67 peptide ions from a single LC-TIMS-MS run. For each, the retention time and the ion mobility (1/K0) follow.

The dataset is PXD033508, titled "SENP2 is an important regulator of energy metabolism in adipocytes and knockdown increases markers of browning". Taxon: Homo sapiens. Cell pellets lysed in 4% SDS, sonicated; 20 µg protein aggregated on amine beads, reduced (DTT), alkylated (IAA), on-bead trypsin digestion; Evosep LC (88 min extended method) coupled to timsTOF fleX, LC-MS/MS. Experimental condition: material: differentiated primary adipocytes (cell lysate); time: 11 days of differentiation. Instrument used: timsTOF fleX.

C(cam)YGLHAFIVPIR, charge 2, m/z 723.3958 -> 1/K0 1.008, RT 47.4 min
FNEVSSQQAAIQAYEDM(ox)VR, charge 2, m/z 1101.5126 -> 1/K0 1.172, RT 42.7 min
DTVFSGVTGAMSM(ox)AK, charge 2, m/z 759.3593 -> 1/K0 1.016, RT 40.2 min
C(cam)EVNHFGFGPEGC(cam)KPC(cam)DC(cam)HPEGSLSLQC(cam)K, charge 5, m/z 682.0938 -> 1/K0 0.949, RT 27.7 min
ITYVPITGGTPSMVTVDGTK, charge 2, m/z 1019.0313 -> 1/K0 1.156, RT 43.7 min
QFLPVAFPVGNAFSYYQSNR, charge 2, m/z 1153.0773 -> 1/K0 1.221, RT 77.1 min
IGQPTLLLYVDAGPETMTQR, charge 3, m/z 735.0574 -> 1/K0 0.918, RT 63.6 min
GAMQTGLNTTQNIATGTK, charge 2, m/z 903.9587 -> 1/K0 1.086, RT 21.8 min
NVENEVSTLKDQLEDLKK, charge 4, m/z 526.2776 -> 1/K0 0.779, RT 49.4 min
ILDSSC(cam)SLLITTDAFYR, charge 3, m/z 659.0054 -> 1/K0 0.921, RT 62.5 min
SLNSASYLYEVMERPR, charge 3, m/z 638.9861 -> 1/K0 0.872, RT 48.6 min
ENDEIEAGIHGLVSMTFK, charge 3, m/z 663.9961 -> 1/K0 0.915, RT 71.2 min
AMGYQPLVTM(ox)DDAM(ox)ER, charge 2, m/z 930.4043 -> 1/K0 1.074, RT 26.2 min
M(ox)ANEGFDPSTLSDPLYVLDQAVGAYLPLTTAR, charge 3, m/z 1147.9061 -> 1/K0 1.109, RT 81.0 min
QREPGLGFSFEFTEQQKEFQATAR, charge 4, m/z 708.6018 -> 1/K0 0.924, RT 47.5 min
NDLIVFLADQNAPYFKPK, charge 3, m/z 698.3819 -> 1/K0 0.907, RT 66.3 min
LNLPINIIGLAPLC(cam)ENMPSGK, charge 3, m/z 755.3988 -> 1/K0 0.969, RT 79.3 min
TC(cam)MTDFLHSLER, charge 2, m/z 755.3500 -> 1/K0 1.041, RT 55.3 min
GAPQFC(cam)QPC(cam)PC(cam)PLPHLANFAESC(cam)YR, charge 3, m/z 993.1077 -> 1/K0 1.014, RT 50.6 min
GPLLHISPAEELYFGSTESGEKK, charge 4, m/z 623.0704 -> 1/K0 0.869, RT 45.1 min
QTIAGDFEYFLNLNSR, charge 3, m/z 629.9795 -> 1/K0 0.852, RT 79.6 min
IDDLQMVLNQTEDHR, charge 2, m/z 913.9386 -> 1/K0 1.108, RT 45.6 min
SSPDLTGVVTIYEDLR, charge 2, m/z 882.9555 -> 1/K0 1.092, RT 70.9 min
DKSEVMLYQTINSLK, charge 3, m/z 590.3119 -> 1/K0 0.873, RT 54.1 min
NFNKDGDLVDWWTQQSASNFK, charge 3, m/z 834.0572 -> 1/K0 0.900, RT 61.0 min
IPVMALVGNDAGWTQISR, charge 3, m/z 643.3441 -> 1/K0 0.857, RT 63.3 min
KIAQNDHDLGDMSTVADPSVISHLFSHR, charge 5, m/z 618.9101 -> 1/K0 0.859, RT 50.4 min
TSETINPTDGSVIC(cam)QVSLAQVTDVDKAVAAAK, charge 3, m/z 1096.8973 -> 1/K0 1.107, RT 62.5 min
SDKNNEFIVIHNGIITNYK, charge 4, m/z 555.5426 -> 1/K0 0.806, RT 36.5 min
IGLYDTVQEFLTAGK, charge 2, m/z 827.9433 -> 1/K0 1.068, RT 79.9 min
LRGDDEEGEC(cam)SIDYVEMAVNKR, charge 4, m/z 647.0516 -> 1/K0 0.885, RT 40.2 min
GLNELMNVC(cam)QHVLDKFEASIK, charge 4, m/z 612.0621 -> 1/K0 0.780, RT 78.6 min
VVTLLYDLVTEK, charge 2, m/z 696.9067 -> 1/K0 0.981, RT 70.4 min
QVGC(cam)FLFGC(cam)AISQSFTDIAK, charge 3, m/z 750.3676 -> 1/K0 0.967, RT 78.8 min
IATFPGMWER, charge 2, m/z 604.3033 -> 1/K0 0.865, RT 46.6 min
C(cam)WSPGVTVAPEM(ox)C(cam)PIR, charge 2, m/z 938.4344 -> 1/K0 1.099, RT 34.8 min
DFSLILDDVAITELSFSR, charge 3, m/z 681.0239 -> 1/K0 0.920, RT 81.2 min
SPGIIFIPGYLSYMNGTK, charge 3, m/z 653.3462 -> 1/K0 0.903, RT 76.0 min
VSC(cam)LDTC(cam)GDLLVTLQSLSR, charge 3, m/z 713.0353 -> 1/K0 0.951, RT 77.9 min
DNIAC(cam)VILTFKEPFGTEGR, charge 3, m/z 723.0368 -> 1/K0 0.857, RT 70.6 min
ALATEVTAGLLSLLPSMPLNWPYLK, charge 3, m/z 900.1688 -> 1/K0 0.982, RT 81.3 min
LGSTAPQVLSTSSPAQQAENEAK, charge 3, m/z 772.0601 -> 1/K0 0.982, RT 25.6 min
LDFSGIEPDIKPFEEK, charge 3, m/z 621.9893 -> 1/K0 0.889, RT 52.9 min
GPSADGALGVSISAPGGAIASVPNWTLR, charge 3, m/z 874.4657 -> 1/K0 1.095, RT 65.5 min
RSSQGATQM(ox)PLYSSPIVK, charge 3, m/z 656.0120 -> 1/K0 0.846, RT 18.8 min
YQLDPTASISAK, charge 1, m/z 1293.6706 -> 1/K0 1.540, RT 25.1 min
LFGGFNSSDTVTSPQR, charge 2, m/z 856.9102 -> 1/K0 1.066, RT 33.1 min
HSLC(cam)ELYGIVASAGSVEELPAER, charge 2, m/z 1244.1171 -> 1/K0 1.267, RT 62.1 min
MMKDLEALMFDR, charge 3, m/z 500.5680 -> 1/K0 0.775, RT 56.1 min
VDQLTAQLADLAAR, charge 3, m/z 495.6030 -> 1/K0 0.779, RT 51.6 min
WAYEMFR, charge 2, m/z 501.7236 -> 1/K0 0.802, RT 44.2 min
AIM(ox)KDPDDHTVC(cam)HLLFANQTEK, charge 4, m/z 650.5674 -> 1/K0 0.883, RT 27.7 min
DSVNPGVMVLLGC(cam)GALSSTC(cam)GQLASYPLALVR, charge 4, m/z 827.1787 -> 1/K0 1.069, RT 80.0 min
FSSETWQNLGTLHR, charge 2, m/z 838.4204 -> 1/K0 1.059, RT 36.3 min
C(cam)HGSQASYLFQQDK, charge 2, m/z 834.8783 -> 1/K0 1.011, RT 17.0 min
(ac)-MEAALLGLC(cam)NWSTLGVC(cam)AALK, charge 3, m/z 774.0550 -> 1/K0 0.989, RT 81.4 min
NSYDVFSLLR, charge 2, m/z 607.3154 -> 1/K0 0.869, RT 64.3 min
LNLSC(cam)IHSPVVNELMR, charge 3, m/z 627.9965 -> 1/K0 0.827, RT 50.4 min
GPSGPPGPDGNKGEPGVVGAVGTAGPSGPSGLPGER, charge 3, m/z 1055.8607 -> 1/K0 1.015, RT 28.5 min
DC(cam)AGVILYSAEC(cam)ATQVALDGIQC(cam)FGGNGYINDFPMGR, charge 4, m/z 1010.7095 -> 1/K0 1.152, RT 81.0 min
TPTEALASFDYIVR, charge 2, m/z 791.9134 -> 1/K0 1.007, RT 57.9 min
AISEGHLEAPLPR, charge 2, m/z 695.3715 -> 1/K0 0.990, RT 20.3 min
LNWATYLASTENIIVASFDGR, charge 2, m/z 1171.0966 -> 1/K0 1.236, RT 80.9 min
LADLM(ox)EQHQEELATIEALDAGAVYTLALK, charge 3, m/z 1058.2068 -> 1/K0 1.236, RT 79.3 min
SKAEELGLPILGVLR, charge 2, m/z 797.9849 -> 1/K0 1.043, RT 65.0 min
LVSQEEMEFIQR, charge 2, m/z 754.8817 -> 1/K0 0.997, RT 36.6 min
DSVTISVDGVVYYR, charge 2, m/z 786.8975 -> 1/K0 1.008, RT 58.0 min